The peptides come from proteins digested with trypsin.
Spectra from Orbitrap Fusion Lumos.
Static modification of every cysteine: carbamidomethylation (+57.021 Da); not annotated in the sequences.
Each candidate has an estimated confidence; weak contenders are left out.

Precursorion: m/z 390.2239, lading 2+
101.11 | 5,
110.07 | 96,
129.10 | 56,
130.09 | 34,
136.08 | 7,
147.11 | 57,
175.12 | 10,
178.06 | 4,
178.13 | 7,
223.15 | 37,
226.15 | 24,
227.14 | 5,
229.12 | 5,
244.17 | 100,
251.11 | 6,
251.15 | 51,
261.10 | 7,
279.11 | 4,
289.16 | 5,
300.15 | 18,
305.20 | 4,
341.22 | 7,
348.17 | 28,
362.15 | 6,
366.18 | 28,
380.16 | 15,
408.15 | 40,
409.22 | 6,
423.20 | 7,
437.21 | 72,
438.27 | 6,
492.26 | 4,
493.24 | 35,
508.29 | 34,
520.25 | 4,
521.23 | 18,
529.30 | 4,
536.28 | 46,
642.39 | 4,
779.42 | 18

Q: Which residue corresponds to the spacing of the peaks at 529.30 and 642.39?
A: The step is 113.09; leucine or isoleucine (L/I) has residue mass 113.08 and matches it.

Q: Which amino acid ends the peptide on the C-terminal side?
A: Lysine, K.

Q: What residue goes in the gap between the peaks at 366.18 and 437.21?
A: The gap comes to 71.03. The residue that fits is alanine (A), residue mass 71.04.

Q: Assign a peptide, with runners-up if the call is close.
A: HLDAVPK
How sure: almost certain

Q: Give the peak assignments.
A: 101.11 -> imm K, 110.07 -> imm H, 129.10 -> y1-H2O, 130.09 -> y1-NH3, 147.11 -> y1, 223.15 -> a2, 226.15 -> y2-H2O, 227.14 -> y2-NH3, 229.12 -> int(LD), 244.17 -> y2, 251.15 -> b2, 300.15 -> int(LDA), 348.17 -> b3-H2O, 366.18 -> b3, 409.22 -> a4, 437.21 -> b4, 508.29 -> a5, 529.30 -> y5, 536.28 -> b5, 642.39 -> y6

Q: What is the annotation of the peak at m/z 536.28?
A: m/z 536.28 is labelled b5, which refers to the first 5 residues (HLDAV), charge 1+.

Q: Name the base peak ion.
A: The identity of the m/z 244.17 peak is y2: the last 2 residues (PK), charge 1+.

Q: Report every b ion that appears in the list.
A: b2, b3, b4 and b5.

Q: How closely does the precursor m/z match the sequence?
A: The error is -0.6 ppm relative to the theoretical m/z of 390.2241.